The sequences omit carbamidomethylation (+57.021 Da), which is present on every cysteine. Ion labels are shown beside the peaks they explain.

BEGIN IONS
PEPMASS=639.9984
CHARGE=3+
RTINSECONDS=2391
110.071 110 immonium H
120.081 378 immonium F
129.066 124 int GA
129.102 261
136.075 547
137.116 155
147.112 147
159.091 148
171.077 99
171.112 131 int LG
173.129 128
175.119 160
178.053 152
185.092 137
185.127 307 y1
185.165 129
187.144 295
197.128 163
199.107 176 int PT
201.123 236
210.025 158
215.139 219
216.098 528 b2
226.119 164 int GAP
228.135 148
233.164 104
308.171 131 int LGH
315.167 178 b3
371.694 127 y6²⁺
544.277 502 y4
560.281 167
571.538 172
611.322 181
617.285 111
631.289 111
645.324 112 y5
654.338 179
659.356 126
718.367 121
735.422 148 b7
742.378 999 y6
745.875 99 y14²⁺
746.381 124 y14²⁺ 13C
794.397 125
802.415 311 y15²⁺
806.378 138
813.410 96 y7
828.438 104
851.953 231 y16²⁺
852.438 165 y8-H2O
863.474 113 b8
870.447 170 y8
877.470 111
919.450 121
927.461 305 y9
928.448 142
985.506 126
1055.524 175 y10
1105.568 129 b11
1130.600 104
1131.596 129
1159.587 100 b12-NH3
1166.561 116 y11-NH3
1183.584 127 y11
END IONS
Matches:
1) TNVLGHLQQGGAPTPFDR[Label:13C(6)15N(4)]	confident, 99%
Chemical formula: C77[13C]6H130N22[15N]4O26 | Theoretical neutral mass: 1916.9732 Da | Source protein: ATP-dependent 6-phosphofructokinase, liver type (PFKL, P17858) | Location: 655-672

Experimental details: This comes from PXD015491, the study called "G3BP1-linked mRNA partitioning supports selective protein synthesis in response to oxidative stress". The sample derives from Homo sapiens. Conditions of this sample: strain: PC-3; material: cells; extract: streptavidin pull-down of APEX-biotinylated proteins; silac mix: light empty-vector APEX control and heavy APEX-G3BP1. Digestion: trypsin. Setup: Orbitrap Fusion Lumos, HCD.